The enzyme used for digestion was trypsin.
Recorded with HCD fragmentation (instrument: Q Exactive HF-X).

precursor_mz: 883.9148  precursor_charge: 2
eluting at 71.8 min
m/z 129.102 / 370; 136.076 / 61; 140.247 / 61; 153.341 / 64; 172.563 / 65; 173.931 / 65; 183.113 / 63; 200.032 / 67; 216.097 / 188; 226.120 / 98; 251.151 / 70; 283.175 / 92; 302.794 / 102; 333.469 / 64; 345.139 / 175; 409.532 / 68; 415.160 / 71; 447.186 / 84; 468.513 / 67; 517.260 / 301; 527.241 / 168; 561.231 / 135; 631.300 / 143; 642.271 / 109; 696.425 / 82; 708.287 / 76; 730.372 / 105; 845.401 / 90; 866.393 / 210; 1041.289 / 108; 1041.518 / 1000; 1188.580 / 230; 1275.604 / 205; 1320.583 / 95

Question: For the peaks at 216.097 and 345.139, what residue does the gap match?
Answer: Between the peaks lies a gap of 129.042, matching glutamate (E), for which the residue mass is 129.043.

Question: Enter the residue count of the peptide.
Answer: 16 residues.

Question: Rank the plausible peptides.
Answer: {"SQEFSFPVDVNPASDK": "99%"}

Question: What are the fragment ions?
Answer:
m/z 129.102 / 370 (y1-H2O); 136.076 / 61 (?); 140.247 / 61 (?); 153.341 / 64 (?); 172.563 / 65 (?); 173.931 / 65 (?); 183.113 / 63 (?); 200.032 / 67 (?); 216.097 / 188 (b2); 226.120 / 98 (?); 251.151 / 70 (?); 283.175 / 92 (?); 302.794 / 102 (?); 333.469 / 64 (?); 345.139 / 175 (b3); 409.532 / 68 (?); 415.160 / 71 (?); 447.186 / 84 (?); 468.513 / 67 (?); 517.260 / 301 (y5); 527.241 / 168 (?); 561.231 / 135 (b5-H2O); 631.300 / 143 (y6); 642.271 / 109 (?); 696.425 / 82 (?); 708.287 / 76 (b6-H2O); 730.372 / 105 (y7); 845.401 / 90 (y8); 866.393 / 210 (?); 1041.289 / 108 (?); 1041.518 / 1000 (y10); 1188.580 / 230 (y11); 1275.604 / 205 (y12); 1320.583 / 95 (?)

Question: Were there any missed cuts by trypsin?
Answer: Missed sites: 0.

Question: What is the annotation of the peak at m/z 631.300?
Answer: m/z 631.300, ion y6, the last 6 residues (NPASDK), charge 1+.

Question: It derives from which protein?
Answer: Ankyrin repeat and KH domain containing 1 (Ankhd1, E9PUR0), residues 1612 to 1627.